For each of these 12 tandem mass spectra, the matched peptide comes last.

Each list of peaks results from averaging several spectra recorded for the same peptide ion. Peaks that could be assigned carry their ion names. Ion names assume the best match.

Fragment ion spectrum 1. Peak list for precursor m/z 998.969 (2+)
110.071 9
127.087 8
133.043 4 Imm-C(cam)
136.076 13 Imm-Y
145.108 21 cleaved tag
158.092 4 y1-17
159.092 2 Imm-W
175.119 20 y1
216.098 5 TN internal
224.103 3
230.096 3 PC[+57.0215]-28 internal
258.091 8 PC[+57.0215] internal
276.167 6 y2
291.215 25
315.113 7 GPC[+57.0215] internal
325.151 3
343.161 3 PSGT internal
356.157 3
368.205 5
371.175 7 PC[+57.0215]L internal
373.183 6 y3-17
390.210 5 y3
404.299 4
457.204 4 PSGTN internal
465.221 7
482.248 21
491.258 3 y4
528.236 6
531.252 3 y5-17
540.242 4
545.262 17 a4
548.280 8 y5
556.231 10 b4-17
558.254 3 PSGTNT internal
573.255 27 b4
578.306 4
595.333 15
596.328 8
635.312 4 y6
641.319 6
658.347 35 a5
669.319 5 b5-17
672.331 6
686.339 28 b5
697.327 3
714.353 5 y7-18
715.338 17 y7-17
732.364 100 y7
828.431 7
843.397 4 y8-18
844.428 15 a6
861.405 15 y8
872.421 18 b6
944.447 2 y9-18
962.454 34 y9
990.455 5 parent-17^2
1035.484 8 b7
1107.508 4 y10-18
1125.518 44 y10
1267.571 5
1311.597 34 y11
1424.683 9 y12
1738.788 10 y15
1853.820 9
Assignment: [+144.1021]-NGPC[+57.0215]LWYTEPSGTNTR (confidence 0.99)
Molecular formula: C83[13C]3H129N24[15N]O28S; Intensity explained: 79%; Bonds covered: 13 of 15

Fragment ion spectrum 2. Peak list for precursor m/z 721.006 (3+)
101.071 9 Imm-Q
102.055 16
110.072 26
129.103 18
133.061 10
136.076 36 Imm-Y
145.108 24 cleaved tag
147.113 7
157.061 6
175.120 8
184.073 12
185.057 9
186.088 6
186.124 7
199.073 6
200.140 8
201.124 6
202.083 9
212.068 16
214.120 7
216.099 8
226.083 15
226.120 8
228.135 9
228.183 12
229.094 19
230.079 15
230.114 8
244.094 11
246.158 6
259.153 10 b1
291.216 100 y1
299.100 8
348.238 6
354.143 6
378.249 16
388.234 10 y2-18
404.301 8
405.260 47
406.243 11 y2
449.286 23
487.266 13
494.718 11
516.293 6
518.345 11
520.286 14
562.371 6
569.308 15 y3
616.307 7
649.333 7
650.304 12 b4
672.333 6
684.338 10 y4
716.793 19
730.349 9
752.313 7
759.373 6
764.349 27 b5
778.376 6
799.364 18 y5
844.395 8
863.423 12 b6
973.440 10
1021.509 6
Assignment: [+144.1021]-NNYNNVTGQNVDDYDK[+144.1021] (confidence 0.99)
Molecular formula: C85[13C]6H137N25[15N]2O34; Intensity explained: 35%; Bonds covered: 9 of 15

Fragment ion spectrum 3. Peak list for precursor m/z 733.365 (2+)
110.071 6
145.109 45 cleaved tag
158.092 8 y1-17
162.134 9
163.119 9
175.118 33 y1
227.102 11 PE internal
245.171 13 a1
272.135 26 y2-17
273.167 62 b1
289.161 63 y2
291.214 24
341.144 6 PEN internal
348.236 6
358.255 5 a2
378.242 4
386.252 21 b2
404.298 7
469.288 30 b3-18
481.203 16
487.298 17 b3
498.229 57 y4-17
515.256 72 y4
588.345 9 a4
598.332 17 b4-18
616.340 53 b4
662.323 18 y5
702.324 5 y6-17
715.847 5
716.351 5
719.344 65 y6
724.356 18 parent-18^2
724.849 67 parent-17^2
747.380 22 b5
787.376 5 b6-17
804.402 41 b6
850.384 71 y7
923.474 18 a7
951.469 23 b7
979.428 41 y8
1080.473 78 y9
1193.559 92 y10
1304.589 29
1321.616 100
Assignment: [+144.1021]-QLTEMGFPENR (confidence 0.99)
Molecular formula: C60[13C]3H100N17[15N]O20S; Intensity explained: 83%; Bonds covered: 9 of 10

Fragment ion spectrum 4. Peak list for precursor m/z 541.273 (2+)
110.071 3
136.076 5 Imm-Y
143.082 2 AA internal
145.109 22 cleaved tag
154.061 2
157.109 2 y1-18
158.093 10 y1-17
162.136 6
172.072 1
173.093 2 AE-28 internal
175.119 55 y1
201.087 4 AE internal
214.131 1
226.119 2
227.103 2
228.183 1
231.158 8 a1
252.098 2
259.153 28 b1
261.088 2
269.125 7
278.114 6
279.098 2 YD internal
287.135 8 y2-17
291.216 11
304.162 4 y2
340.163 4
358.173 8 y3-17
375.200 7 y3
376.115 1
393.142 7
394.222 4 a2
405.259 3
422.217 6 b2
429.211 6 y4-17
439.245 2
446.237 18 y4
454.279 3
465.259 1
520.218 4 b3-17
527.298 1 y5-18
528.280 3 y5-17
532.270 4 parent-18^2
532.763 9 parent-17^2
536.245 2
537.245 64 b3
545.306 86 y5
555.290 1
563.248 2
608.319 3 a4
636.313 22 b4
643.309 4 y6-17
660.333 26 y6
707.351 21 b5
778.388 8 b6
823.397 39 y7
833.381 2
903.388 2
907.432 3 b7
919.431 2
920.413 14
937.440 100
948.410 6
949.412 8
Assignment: [+144.1021]-NYDVAAER (confidence 0.99)
Molecular formula: C43[13C]3H72N13[15N]O16; Intensity explained: 71%; Bonds covered: 7 of 7

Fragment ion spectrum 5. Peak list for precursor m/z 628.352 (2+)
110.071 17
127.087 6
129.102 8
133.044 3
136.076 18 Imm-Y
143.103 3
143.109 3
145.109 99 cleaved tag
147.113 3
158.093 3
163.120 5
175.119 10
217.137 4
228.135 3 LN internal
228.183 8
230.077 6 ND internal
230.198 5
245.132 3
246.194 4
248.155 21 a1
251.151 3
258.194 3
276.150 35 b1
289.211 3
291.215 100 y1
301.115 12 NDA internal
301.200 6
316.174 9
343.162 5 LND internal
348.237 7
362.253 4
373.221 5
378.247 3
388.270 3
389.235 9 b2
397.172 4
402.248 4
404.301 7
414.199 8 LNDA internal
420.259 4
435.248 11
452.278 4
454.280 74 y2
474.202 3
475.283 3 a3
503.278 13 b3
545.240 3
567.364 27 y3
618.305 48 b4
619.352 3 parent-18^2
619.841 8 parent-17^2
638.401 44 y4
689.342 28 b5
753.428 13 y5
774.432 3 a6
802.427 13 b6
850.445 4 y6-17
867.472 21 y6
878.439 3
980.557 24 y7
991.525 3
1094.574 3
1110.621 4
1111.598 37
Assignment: [+144.1021]-MLNDALYK[+144.1021] (confidence 0.99)
Molecular formula: C51[13C]6H94N12[15N]2O15S; Intensity explained: 75%; Bonds covered: 7 of 7

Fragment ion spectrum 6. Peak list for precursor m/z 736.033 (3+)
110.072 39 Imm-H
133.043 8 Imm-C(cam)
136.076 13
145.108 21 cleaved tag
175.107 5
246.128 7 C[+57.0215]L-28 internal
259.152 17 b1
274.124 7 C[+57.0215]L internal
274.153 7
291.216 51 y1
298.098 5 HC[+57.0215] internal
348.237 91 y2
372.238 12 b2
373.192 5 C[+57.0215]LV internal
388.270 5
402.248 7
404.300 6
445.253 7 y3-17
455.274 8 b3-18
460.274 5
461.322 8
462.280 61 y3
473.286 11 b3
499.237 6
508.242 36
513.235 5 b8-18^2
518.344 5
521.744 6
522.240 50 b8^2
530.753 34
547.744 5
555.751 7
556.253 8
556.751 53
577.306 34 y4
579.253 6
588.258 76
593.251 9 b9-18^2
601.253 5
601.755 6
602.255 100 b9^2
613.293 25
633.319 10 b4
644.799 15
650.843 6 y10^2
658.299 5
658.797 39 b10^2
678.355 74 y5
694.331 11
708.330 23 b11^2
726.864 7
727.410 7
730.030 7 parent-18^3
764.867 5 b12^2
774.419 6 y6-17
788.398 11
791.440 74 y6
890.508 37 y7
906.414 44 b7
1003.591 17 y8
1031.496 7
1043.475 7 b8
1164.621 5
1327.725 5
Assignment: [+144.1021]-NITC[+57.0215]GTDHC[+57.0215]LVLTDNGK[+144.1021] (confidence 0.99)
Molecular formula: C85[13C]6H152N26[15N]2O31S2; Intensity explained: 69%; Bonds covered: 14 of 16

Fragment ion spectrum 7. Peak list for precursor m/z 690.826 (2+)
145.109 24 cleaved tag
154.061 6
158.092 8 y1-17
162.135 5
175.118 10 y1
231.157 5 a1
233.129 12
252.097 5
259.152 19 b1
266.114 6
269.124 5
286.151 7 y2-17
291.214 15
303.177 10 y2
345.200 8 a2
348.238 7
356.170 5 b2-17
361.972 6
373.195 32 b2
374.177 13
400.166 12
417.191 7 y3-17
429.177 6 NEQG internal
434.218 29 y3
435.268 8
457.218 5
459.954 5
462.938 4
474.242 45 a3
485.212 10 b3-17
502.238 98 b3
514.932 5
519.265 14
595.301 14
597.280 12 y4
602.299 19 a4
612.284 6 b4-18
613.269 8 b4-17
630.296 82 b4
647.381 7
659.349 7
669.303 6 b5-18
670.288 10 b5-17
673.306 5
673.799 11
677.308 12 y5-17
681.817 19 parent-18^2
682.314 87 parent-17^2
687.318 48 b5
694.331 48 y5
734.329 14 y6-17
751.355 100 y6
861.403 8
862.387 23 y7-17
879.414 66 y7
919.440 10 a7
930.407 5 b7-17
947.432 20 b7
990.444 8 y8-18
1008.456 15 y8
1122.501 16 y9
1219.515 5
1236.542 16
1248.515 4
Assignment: [+144.1021]-NNEQGPYMQR (confidence 0.99)
Molecular formula: C54[13C]3H89N18[15N]O19S; Intensity explained: 82%; Bonds covered: 9 of 9

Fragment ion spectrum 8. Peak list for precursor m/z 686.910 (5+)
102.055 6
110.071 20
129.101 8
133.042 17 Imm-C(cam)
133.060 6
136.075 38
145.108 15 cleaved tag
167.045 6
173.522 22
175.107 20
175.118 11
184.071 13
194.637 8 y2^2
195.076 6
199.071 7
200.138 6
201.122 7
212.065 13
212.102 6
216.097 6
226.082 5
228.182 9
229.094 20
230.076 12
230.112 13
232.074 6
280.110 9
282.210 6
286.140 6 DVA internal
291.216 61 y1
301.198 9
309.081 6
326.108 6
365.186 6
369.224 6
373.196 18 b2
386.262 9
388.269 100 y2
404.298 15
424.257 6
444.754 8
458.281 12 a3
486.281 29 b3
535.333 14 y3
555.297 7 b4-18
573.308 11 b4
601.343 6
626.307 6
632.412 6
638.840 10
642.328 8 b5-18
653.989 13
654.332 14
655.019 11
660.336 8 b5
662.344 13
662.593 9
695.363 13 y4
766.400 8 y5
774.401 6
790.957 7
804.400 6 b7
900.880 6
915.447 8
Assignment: [+144.1021]-NNISSSGC[+57.0215]NGSDNNNNNNVTQTDVAC[+57.0215]FPK[+144.1021] (confidence 0.90)
Molecular formula: C130[13C]6H216N44[15N]2O54S2; Intensity explained: 42%; Bonds covered: 10 of 28

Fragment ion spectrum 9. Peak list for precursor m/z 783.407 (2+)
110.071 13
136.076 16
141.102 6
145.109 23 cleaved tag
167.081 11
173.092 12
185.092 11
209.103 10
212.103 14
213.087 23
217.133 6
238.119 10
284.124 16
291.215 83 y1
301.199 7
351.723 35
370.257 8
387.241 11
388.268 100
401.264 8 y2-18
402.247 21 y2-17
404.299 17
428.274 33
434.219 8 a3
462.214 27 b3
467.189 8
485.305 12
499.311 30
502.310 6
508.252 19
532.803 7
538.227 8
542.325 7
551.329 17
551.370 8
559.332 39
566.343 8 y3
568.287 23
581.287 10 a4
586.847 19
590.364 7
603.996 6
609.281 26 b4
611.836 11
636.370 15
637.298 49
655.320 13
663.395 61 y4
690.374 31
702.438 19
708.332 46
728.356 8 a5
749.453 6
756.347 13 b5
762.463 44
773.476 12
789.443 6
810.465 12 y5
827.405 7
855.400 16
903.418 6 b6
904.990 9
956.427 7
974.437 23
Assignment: [+144.1021]-MGEFFFPFQK[+144.1021] (confidence 0.99)
Molecular formula: C72[13C]6H108N14[15N]2O16S; Intensity explained: 26%; Bonds covered: 6 of 9

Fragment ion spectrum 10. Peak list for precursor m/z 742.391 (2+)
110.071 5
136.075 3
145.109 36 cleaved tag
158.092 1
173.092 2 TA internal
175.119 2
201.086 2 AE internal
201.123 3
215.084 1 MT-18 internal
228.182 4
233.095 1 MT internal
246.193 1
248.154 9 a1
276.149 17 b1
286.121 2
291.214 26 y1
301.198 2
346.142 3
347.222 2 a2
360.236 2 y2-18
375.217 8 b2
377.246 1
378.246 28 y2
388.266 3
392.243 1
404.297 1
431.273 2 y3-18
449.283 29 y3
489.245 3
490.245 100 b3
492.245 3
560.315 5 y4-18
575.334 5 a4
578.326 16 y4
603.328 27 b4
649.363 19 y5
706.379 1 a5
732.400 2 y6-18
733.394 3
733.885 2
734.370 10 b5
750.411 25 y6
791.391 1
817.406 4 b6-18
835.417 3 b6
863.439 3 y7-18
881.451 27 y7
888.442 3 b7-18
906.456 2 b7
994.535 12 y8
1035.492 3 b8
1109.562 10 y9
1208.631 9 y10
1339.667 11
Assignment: [+144.1021]-MVDIMTAEASK[+144.1021] (confidence 0.99)
Molecular formula: C57[13C]6H110N14[15N]2O20S2; Intensity explained: 89%; Bonds covered: 10 of 10

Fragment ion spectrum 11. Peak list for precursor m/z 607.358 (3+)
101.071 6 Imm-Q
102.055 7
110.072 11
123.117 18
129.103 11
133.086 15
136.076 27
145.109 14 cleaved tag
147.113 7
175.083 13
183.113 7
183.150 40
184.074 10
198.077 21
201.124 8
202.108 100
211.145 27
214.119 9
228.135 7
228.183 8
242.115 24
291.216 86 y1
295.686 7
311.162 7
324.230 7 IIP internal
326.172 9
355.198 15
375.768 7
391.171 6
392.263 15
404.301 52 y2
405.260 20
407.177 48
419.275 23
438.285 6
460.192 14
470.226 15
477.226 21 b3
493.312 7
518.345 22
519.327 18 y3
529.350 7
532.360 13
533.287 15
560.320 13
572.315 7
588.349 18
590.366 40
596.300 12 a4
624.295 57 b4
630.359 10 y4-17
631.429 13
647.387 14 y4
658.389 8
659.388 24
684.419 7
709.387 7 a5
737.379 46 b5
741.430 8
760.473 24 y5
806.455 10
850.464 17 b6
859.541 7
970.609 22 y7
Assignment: [+144.1021]-TAC[+57.0215]FIIPILQDLK[+144.1021] (confidence 0.99)
Molecular formula: C79[13C]6H142N18[15N]2O21S; Intensity explained: 35%; Bonds covered: 9 of 12

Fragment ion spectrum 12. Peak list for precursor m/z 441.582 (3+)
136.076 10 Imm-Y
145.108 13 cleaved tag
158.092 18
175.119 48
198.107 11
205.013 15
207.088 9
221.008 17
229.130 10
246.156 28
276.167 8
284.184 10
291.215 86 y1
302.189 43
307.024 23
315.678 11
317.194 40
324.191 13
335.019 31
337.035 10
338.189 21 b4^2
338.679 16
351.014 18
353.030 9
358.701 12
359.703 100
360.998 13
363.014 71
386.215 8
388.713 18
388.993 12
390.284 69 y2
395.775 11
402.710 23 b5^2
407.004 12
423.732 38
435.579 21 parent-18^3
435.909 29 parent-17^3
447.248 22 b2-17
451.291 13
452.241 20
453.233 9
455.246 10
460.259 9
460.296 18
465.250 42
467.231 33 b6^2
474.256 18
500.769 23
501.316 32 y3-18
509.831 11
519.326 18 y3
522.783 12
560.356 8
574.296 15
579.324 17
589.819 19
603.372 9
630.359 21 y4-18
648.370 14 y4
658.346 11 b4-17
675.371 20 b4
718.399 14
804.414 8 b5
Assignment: [+144.1021]-RYPNEEVK[+144.1021] (confidence 0.99)
Molecular formula: C53[13C]6H95N15[15N]2O17; Intensity explained: 32%; Bonds covered: 4 of 7

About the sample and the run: This one is from Plasmodium falciparum. Method used for fragmentation: HCD.